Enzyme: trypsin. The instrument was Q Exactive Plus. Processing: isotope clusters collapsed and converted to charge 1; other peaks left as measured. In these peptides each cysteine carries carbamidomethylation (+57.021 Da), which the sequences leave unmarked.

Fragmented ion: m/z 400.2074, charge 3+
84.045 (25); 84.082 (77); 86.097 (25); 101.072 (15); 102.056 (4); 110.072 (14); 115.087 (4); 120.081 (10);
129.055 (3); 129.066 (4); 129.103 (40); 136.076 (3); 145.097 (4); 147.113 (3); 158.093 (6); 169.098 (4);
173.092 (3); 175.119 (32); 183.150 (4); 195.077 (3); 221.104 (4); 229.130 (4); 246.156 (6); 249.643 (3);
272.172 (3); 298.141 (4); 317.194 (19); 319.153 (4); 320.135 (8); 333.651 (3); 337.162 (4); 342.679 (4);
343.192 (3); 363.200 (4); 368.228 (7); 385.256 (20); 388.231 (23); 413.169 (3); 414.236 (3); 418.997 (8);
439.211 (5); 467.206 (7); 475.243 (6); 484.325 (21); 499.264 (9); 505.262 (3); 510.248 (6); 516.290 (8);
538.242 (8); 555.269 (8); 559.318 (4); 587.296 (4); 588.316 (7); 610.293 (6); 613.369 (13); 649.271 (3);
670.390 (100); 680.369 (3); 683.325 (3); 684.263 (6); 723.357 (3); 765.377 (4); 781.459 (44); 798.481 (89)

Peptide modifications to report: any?
No, there is none to report.

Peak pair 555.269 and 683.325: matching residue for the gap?
The spacing of 128.056 matches glutamine (Q), whose residue mass is 128.059.

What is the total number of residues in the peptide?
11 amino acid residues.

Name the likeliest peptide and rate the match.
QAHFAQQAAAR
Match confidence: 99%
Other candidates: none close

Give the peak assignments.
- immonium Q-17, 84.045
- a1, 101.072
- immonium H, 110.072
- immonium F, 120.081
- y1-17, 158.093
- y1, 175.119
- y2-17, 229.130
- y2, 246.156
- y3, 317.194
- b3-18, 319.153
- b3-17, 320.135
- b6-17^2+, 333.651
- b3, 337.162
- y4, 388.231
- b4-17, 467.206
- y5-17, 499.264
- y5, 516.290
- b5-17, 538.242
- b5, 555.269
- b6, 683.325

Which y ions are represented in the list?
y1, y2, y3, y4 and y5.

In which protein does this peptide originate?
5-formyltetrahydrofolate cyclo-ligase (HWQ14_09160, A0A7H8UDE7), residues 30 to 40; it is shared, with other genes numbering 7.